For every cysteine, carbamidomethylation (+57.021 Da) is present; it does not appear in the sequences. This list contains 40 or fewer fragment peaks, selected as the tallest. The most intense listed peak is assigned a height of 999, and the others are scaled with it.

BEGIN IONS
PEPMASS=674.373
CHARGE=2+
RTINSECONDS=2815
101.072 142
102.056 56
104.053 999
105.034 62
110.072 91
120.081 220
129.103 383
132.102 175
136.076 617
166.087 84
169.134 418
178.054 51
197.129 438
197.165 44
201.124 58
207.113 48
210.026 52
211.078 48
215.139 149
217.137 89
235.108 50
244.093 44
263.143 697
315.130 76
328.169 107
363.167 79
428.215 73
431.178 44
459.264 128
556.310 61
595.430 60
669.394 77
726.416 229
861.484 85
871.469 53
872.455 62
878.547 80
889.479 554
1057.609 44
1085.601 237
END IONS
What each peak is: 132.10 y1; 263.14 y2; 459.26 y4; 556.31 b5; 669.39 b6; 726.42 b7; 889.48 b8; 1085.60 b10; 871.47 b8-H2O; 872.46 b8-NH3; 861.48 a8; 1057.61 a10; 169.13 int PV-CO; 197.13 int PV; 244.09 int NE; 315.13 int ANE; 328.17 int PVM; 428.22 int IANE; 102.06 immonium E; 104.05 immonium M; 136.08 immonium Y
Suggested sequence: KIANEIGYPVMI
Confidence in the match: 99%
Chemical formula: C62H102N14O17S
Calculated monoisotopic mass: 1346.7268 Da
Bond coverage: 6 of 11
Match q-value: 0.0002
Order taken from the database: K1-E5, P9-V10

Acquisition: The sample was sourced from Macrostomum lignano. Conditions of this sample: strain: DV1; material: tail tissue; extract: deglycosylated. Protease for the digest: Lys-N. Instrument and fragmentation method: Q Exactive, HCD.